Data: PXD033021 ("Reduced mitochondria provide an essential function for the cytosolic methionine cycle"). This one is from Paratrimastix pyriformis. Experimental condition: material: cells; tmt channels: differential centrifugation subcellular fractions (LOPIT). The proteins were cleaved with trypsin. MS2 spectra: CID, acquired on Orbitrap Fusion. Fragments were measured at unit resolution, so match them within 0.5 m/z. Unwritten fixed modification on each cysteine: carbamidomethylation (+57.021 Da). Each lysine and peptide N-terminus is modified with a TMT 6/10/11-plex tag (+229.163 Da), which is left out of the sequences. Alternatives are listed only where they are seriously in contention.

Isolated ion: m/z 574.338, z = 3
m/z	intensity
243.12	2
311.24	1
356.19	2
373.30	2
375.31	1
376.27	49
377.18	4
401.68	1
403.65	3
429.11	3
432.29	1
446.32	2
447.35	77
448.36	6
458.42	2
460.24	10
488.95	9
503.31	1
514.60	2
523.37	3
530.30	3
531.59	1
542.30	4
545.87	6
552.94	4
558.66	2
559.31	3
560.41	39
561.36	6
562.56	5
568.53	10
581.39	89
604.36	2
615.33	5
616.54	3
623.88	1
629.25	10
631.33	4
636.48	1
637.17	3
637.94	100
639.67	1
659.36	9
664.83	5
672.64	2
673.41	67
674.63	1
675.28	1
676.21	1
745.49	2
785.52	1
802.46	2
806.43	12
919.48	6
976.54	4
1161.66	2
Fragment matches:
376.27,y1
447.35,y2
560.41,y3
802.46,y6
530.30,b3
659.36,b4
806.43,b5
919.48,b6
460.24,b6++
976.54,b7
488.95,b7++
545.87,b8++
1161.66,b9
581.39,b9++
637.94,b10++
673.41,b11++
542.30,y3-H2O
629.25,b10-H2O++ or b10-NH3++
568.53,precursor-H2O+++
377.18,y1 13C
448.36,y2 13C
561.36,y3 13C
ID: SNVEFLGNALAK - 99%
Modified residues: only the fixed ones; Chemical formula: C72[13C]8H131N17[15N]2O22; Intensity explained: 87%; Bond coverage: 9 of 11; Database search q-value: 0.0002; Protein: COMPASS component SPP1 (PAPYR_6242, A0ABQ8UI68); Position in protein: 438-449; Observed mass: 1719.992 Da; Order taken from the database: S1-V3